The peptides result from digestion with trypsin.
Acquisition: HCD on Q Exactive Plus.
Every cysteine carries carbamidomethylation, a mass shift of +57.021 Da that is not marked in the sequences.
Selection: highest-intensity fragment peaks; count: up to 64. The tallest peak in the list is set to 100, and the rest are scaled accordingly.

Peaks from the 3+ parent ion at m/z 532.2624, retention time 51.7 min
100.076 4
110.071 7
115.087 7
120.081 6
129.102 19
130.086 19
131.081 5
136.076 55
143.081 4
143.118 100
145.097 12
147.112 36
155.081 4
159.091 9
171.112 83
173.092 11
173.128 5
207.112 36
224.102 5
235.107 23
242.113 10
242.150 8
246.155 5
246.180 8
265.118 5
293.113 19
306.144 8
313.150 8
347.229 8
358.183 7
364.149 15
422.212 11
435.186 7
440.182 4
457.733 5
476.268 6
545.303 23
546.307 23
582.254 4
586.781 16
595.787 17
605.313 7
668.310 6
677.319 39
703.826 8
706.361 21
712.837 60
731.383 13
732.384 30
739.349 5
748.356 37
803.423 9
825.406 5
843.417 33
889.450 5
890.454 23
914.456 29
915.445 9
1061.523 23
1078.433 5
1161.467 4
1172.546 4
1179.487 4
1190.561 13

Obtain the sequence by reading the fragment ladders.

For the precursor at m/z 532.2624 in charge state 3+, the neutral mass is 1593.765 Da.

y ions in order from the C-terminus, measured from water plus a proton (19.018):
y1 147.112: +128.094 = K
y2 246.180: +99.068 = V
y3 347.229: +101.049 = T
y4 476.268: +129.039 = E
y5 605.313: +129.045 = E
y6 706.361: +101.048 = T
y7 843.417: +137.056 = H
y8 914.456: +71.039 = A
y9 1061.523: +147.067 = F
y10 1190.561: +129.038 = E
From the last y ion to the intact peptide (MH+): 404.21 = residues not identified by this step

Take a proton (1.007) as the start and read the b series from the N-terminus:
b2 171.112: +170.105 = maybe A + V, or G + L/I; order not shown
b3 242.150: +71.038 = A

Given the precursor mass, the b ion at 242.150 and the y ion at 1190.561 break bonds that are 163.07 apart: Y

So far the sequence reads [170.105 Da]AYEFAHTEETVK, with masses in place of the unread parts.

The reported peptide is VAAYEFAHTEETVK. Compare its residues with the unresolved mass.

Gap 170.105 -> VA (170.106)
Calculated mass 1593.767 Da; observed 1593.765 Da.

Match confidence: high, 99%
Marked peaks: 110.071 (imm H), 115.087 (int AA-CO), 120.081 (imm F), 129.102 (y1-H2O), 130.086 (y1-NH3), 136.076 (imm Y), 143.081 (int AA), 143.118 (a2), 147.112 (y1), 171.112 (b2), 207.112 (int AY-CO), 235.107 (int AY), 242.150 (b3), 246.180 (y2), 265.118 (int YE-CO), 293.113 (int YE), 306.144 (int AAY), 347.229 (y3), 364.149 (int AYE), 422.212 (y7(2+)), 435.186 (int AAYE), 440.182 (int YEF), 457.733 (y8(2+)), 476.268 (y4), 586.781 (y10-H2O(2+)), 595.787 (y10(2+)), 605.313 (y5), 668.310 (y11-H2O(2+)), 677.319 (y11(2+)), 703.826 (y12-H2O(2+)), 706.361 (y6), 712.837 (y12(2+)), 739.349 (y13-H2O(2+)), 748.356 (y13(2+)), 825.406 (y7-H2O), 843.417 (y7), 914.456 (y8), 1061.523 (y9), 1172.546 (y10-H2O), 1190.561 (y10)